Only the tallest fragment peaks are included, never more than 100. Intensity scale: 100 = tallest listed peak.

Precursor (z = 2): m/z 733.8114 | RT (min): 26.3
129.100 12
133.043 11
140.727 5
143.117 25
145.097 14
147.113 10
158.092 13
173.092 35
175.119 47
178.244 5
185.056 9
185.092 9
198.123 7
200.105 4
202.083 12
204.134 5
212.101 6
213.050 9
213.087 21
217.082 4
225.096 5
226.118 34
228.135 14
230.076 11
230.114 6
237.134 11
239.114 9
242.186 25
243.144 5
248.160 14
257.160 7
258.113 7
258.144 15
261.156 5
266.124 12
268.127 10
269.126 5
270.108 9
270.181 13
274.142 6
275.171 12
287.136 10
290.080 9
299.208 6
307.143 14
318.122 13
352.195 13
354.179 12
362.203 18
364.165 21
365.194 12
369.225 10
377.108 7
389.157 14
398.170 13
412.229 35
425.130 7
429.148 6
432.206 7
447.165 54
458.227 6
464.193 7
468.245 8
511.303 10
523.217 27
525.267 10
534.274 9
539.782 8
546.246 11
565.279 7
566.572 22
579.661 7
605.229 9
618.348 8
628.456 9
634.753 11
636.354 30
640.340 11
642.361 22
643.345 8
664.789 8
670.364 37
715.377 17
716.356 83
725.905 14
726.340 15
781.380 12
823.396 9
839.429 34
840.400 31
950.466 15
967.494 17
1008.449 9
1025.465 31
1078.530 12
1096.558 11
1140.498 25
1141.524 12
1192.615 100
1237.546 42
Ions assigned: 147.113 [y1]; 248.160 [y2]; 362.203 [y3]; 525.267 [y4]; 726.340 [y6]; 1025.465 [y9]; 1140.498 [y10]; 1237.546 [y11]; 230.076 [b2]; 1008.449 [y9-NH3]; 213.050 [b2-NH3]; 425.130 [b4-NH3]; 202.083 [a2]
Potential peptides:
  DNPDGQNSNYNTK [99%]
Formula: C58H87N19O26 | Monoisotopic mass: 1465.6070 Da | Cleavages seen: 8 of 12 | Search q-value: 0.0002 | Precursor neutral mass: 1465.608 Da
Another precursor seems to contribute: TATPQQAQEVHQK [z=2] - 173.092 [b2]; 274.142 [b3]; 275.171 [y2]; 412.229 [y3]; 640.340 [y5]; 967.494 [y8]

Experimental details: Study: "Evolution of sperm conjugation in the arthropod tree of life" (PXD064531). Conditions of this sample: organism: Cuerna striata; material: spermatostyles (pooled from several males); extract: SDS-PAGE gel slice, in-gel tryptic digest; fraction: gel slice 4. Proteins were cut into peptides with trypsin. MS/MS acquired on Orbitrap Fusion Lumos.